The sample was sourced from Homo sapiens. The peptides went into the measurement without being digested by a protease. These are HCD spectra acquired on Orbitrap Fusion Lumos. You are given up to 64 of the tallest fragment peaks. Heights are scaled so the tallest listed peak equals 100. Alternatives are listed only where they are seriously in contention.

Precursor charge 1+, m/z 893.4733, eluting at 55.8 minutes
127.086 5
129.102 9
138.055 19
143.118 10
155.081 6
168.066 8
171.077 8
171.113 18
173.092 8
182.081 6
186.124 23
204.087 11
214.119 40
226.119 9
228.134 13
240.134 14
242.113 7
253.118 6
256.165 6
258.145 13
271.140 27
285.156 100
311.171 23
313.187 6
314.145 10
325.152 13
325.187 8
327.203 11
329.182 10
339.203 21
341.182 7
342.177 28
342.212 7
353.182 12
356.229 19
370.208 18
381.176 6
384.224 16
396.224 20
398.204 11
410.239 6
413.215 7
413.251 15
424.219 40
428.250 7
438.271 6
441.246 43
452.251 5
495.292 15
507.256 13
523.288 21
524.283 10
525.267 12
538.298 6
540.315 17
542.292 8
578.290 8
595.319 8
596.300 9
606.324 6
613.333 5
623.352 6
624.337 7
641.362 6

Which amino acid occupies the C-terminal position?
Tyrosine [Y].

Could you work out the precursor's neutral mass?
M = (m/z − 1.00728) × 1 = 892.466 Da.

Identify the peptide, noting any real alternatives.
1) AVNVGVTAY, near certain

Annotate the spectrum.
143.118: a2
171.113: b2
182.081: y1
240.134: internal GVT-H2O
253.118: y2
256.165: internal VGV
258.145: internal GVT
271.140: internal NVG
285.156: b3
313.187: internal VNV
329.182: internal GVTA
356.229: a4
370.208: internal VNVG
384.224: b4
413.251: a5
424.219: b5-NH3
441.246: b5
523.288: b6-NH3
540.315: b6
623.352: b7-H2O
624.337: b7-NH3
641.362: b7